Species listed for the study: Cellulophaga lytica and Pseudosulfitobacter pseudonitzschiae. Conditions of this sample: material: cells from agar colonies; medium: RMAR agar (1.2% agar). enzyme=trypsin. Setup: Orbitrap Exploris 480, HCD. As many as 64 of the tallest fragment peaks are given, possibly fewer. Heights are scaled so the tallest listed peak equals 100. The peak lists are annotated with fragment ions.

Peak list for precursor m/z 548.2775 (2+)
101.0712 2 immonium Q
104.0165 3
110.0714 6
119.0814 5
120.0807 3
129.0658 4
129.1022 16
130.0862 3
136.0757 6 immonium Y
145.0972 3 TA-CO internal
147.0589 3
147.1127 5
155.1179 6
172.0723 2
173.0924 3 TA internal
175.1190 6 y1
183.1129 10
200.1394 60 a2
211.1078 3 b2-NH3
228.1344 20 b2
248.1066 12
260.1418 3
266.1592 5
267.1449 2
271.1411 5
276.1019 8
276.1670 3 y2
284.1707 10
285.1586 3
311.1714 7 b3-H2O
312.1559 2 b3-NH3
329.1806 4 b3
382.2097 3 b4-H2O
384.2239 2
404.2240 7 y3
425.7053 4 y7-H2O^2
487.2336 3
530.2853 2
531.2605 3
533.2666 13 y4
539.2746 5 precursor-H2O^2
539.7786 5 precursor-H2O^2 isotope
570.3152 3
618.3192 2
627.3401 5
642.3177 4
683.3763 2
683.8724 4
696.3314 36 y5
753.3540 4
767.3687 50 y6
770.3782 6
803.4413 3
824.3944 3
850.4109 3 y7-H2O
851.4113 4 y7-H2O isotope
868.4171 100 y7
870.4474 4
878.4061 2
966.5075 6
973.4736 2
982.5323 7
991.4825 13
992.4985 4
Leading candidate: NLTAYEQTR
Confidence: secure, 99%
Chemical formula: C46H74N14O17
Theoretical neutral mass: 1094.5356 Da
Intensity explained: 64%
Cleavages seen: 7 of 8
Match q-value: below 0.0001
Taxon: Cellulophaga lytica
Measured neutral mass: 1094.540 Da
Residues the ladder does not order: N1-L2